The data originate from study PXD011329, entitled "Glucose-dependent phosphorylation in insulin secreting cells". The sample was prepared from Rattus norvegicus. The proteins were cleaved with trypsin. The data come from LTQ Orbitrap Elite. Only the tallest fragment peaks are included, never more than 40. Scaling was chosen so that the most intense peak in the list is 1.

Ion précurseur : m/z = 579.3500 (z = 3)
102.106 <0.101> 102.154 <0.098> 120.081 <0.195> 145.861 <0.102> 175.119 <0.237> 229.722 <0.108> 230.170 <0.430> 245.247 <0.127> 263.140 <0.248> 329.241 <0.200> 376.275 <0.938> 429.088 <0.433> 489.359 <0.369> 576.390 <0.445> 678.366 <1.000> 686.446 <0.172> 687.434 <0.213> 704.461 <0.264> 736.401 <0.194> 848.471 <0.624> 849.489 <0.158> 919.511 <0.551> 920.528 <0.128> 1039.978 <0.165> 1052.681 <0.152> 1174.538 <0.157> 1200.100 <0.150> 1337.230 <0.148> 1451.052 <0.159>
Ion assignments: 376.275 (y1 +K(tmt)) | 489.359 (y2 +L) | 576.390 (y3 +S) | 329.241 (b1 +(tmt)-V) | 678.366 (b4 +FSD) | 848.471 (b6 +IG) | 919.511 (b7 +A) | 686.446 (y4-H2O) | 120.081 (F immonium) | 230.170 (whole tag)
Best match: (tmt)-VFSDIGAIQSLK(tmt), probability 99%
Calculated monoisotopic mass: 1735.0286 Da; Share of listed intensity explained: 60%; Backbone bonds with an ion: 7 of 11; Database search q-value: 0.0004